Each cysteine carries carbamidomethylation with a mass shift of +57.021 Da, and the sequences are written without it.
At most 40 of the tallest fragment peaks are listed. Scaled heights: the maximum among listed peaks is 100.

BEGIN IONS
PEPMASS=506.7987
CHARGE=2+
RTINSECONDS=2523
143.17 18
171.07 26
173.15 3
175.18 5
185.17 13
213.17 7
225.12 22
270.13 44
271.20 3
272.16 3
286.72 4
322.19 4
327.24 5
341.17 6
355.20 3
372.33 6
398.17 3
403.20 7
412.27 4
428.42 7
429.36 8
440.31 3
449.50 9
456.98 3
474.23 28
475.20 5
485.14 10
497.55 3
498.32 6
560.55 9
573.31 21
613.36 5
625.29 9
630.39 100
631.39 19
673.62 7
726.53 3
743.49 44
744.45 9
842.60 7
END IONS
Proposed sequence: GLVLGVANNR
Posterior probability: 99%
Modifications: none
Explained intensity: 71%
Bond coverage: 7 of 9
Source protein: Enoyl-[acyl-carrier-protein] reductase [NADH] (Mchl_4661, B7KQ42)
Residues whose order the peaks leave open: G1-L2
Fragment annotation: [(175.18, "y(1)+"), (403.20, "y(3)+"), (474.23, "y(4)+"), (573.31, "y(5)+"), (630.39, "y(6)+"), (743.49, "y(7)+"), (372.33, "y(7)++"), (842.60, "y(8)+"), (171.07, "b(2)+"), (270.13, "b(3)+"), (440.31, "b(5)+"), (613.36, "y(6)-NH3+"), (143.17, "a(2)+"), (355.20, "a(4)+"), (412.27, "a(5)+"), (475.20, "y(4)+ M+1"), (631.39, "y(6)+ M+1"), (744.45, "y(7)+ M+1")]

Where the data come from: Sample origin: Methylorubrum extorquens PA1. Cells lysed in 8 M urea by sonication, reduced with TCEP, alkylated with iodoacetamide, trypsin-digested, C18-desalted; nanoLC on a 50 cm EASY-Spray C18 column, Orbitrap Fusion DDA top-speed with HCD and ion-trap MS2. The sample: strain: PA1; material: bacterial cells. The peptides result from digestion with trypsin. Mass spectrometer Orbitrap Fusion, fragmentation HCD. Expect fragment mass errors of up to 0.5 m/z.